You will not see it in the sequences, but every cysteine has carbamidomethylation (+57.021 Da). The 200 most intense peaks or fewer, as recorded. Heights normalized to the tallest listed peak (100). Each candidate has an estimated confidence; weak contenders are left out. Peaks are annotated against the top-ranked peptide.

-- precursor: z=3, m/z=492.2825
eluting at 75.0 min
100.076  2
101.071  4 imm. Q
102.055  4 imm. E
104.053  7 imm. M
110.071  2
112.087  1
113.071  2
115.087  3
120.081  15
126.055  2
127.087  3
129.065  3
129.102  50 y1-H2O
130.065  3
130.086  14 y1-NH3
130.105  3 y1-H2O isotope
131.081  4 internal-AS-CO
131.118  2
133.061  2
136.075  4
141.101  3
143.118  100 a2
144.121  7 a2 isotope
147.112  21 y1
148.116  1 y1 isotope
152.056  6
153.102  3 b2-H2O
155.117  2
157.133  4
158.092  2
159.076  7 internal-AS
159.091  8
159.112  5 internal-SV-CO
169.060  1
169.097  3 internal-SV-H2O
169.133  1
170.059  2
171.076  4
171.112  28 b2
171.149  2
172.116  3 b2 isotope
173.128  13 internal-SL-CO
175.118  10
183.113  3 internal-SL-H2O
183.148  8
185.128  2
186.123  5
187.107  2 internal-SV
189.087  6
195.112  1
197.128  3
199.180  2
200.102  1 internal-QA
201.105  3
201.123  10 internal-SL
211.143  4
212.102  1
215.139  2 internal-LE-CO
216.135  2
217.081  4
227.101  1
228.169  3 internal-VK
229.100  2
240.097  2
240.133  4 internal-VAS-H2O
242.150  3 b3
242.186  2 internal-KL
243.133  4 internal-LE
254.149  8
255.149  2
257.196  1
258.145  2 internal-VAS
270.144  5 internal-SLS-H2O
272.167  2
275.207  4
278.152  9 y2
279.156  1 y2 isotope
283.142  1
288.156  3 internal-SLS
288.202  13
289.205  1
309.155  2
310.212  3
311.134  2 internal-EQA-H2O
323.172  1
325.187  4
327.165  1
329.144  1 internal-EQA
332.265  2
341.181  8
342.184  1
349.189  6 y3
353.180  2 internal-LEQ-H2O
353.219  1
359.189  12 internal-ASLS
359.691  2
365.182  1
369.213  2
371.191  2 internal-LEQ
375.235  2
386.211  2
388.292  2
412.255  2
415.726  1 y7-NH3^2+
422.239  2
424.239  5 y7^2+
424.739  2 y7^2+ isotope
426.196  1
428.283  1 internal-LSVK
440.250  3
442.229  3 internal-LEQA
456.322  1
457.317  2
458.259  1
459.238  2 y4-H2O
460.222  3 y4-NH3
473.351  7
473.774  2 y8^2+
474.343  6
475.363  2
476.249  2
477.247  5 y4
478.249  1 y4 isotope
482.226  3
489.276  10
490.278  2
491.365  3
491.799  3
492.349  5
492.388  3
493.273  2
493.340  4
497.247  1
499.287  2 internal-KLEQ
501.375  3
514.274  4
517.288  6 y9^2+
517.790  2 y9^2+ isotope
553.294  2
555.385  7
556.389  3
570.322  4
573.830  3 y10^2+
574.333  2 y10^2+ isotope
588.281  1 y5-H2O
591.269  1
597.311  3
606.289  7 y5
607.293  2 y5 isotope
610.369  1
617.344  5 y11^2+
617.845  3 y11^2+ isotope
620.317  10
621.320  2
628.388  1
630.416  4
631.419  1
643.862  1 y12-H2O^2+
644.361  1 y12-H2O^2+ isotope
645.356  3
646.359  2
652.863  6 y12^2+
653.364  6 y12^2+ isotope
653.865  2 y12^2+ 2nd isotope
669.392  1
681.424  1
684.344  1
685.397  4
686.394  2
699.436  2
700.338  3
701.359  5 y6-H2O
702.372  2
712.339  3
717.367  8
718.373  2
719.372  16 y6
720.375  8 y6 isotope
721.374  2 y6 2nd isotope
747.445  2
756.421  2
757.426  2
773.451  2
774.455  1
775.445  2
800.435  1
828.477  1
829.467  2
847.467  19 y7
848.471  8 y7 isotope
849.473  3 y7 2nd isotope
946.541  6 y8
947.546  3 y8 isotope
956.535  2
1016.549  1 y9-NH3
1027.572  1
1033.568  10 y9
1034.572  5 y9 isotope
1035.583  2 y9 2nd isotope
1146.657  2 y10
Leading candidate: AVASLSVKLEQAMK [0.99]
Modifications: none | Calculated monoisotopic mass: 1473.8225 Da | Protein: Nucleoprotein TPR (TPR, P12270) | Protein positions: 450-463 | Taxon: Homo sapiens | Observed mass: 1473.826 Da | Stretches of unproven order: A1-V2

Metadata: This sample is of Homo sapiens origin. The study maps proteome changes in primary human peripheral blood mononuclear cells upon inflammatory stimulation and the counter-regulation by dexamethasone. This dataset holds the nuclear protein fraction of inflammation-stimulated cells from three donors, each split into four parts measured in duplicate. Experimental condition: material: peripheral blood mononuclear cells; treatment: inflammatory stimulation; extract: nuclear proteins; method: Q Exactive LC-MS/MS. Proteins were digested with trypsin. These are HCD spectra.